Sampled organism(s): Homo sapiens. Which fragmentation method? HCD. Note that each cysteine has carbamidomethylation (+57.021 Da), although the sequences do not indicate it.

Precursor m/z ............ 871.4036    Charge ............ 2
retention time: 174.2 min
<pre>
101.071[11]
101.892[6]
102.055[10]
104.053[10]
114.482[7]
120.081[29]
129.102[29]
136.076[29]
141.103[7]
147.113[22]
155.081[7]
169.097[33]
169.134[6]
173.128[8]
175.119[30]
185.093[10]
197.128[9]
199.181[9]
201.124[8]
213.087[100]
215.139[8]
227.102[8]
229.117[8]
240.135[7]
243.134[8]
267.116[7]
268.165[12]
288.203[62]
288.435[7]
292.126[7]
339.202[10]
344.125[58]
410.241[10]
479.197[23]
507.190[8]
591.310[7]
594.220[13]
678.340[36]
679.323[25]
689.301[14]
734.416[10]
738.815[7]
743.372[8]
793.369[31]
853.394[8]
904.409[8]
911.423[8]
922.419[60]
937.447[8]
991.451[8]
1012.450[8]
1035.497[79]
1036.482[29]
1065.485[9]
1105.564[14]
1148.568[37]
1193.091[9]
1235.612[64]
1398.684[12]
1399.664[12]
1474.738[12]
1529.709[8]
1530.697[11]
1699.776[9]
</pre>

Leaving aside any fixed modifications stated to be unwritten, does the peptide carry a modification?
No modification to report.

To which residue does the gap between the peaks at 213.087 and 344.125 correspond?
The distance between the peaks is 131.038, which fits the residue mass of methionine (M), 131.040.

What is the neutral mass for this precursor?
A neutral mass of 1740.793 Da follows from (m/z − 1.00728) × 2.

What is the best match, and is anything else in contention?
PDMYSLLEDSTSDLR
Confidence: 0.99

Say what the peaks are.
175.119 = y1, 288.203 = y2, 591.310 = y5, 678.340 = y6, 793.369 = y7, 922.419 = y8, 1035.497 = y9, 1148.568 = y10, 1235.612 = y11, 1398.684 = y12, 1529.709 = y13, 213.087 = b2, 344.125 = b3, 507.190 = b4, 594.220 = b5, 904.409 = y8-H2O, 689.301 = b6-H2O, 185.093 = a2, 479.197 = a4, 173.128 = int SL-CO, 201.124 = int SL, 215.139 = int LE-CO, 229.117 = int DL, 243.134 = int LE, 102.055 = E immonium, 104.053 = M immonium, 136.076 = Y immonium

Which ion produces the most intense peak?
That peak, m/z 213.087, is b2: the first 2 residues (PD), charge 1+.

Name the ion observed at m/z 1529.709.
The m/z 1529.709 peak is y13, meaning the last 13 residues (MYSLLEDSTSDLR), charge 1+.

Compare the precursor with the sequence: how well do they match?
Expected m/z 871.4011; deviation +2.9 ppm.